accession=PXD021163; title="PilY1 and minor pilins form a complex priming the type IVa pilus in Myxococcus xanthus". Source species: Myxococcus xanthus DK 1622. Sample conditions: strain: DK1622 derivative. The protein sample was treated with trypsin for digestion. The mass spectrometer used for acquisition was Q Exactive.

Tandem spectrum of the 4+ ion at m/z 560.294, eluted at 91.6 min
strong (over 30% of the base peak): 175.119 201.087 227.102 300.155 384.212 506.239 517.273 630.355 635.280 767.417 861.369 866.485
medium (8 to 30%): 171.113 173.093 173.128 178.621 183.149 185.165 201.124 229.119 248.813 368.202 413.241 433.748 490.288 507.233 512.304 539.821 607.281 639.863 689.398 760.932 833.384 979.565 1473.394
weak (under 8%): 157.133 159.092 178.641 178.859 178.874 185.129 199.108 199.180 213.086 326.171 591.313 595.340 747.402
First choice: ARYDEPEVAEVLVHLAAAER - 0.99
Calculated mass: 2237.1440 Da
From protein: Adventurous gliding motility protein (MXAN_2915, Q1D897)
Order taken from the database: A1-D4, P6-E7, A9-E10, A16-E19
Ions assigned:
mz,ion
175.119,y1
517.273,y5
630.355,y6
767.417,y7
384.212,y7++
866.485,y8
433.748,y8++
979.565,y9
490.288,y9++
539.821,y10++
639.863,y12++
689.398,y13++
506.239,b4
635.280,b5
861.369,b7
595.340,y11-H2O++
507.233,b9-H2O++
607.281,a5
833.384,a7
157.133,int(LA-CO)
171.113,int(VA)
173.093,int(AE-CO)
185.129,int(LA)
199.108,int(EP-CO)
201.087,int(AE)
201.124,int(EV-CO)
227.102,int(EP)
229.119,int(EV)
300.155,int(EVA)
326.171,int(PEV)
413.241,int(AEVL)